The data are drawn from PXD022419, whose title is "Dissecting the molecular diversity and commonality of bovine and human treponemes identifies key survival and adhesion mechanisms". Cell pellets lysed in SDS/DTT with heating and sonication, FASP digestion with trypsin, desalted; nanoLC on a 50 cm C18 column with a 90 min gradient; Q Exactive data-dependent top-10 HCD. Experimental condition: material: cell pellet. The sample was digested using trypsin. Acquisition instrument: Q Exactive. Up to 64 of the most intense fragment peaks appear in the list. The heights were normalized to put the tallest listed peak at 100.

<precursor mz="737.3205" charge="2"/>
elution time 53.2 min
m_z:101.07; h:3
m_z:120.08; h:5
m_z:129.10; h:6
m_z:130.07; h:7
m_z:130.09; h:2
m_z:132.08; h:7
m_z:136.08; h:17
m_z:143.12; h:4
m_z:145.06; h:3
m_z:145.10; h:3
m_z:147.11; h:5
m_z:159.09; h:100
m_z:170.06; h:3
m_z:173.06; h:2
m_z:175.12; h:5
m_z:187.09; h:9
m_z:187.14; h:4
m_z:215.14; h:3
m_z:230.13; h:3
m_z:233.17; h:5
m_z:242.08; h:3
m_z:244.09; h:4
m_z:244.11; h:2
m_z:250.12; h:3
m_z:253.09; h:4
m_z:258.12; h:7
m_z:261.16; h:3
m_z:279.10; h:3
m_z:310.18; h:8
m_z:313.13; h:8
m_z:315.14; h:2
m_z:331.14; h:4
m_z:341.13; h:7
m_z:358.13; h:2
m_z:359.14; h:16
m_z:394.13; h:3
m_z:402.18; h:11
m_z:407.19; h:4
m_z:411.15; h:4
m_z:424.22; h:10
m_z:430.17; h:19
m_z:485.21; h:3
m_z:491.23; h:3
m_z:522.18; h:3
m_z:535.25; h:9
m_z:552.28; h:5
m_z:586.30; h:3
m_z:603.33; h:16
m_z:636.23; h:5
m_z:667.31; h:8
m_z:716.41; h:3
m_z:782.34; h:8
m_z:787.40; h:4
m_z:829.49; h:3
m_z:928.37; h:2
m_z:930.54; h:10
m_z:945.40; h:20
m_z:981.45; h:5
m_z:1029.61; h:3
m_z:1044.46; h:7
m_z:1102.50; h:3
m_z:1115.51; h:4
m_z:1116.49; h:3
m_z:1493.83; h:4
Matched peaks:
147.11 y1 +K
310.18 y2 +Y
424.22 y3 +N
552.28 y4 +Q
667.31 y5 +D
782.34 y6 +D
945.40 y7 +Y
1044.46 y8 +V
1115.51 y9 +A
173.06 b2 +N(+0.98)G
359.14 b3 +W
430.17 b4 +A
129.10 y1-H2O
130.09 y1-NH3
407.19 y3-NH3
535.25 y4-NH3
928.37 y7-NH3
341.13 b3-H2O
145.06 a2
331.14 a3
402.18 a4
230.13 WA-CO internal
244.09 DQ internal
244.11 GW internal
258.12 WA internal
279.10 YD internal
315.14 GWA internal
358.13 DQN internal
394.13 YDD internal
522.18 YDDQ internal
101.07 Imm-Q
136.08 Imm-Y
159.09 Imm-W
Proposed sequence: N(+0.98)GWAVYDDQNYK [very strong]
Modifications: deamidation on N1; Elemental formula: C66H88N16O23; Calculated mass: 1472.6208 Da; Mass error: +3.8 ppm; Intensity explained: 68%; Cleavages seen: 10 of 11; Neutral mass: 1472.626 Da; Residues whose order the peaks leave open: N1-G2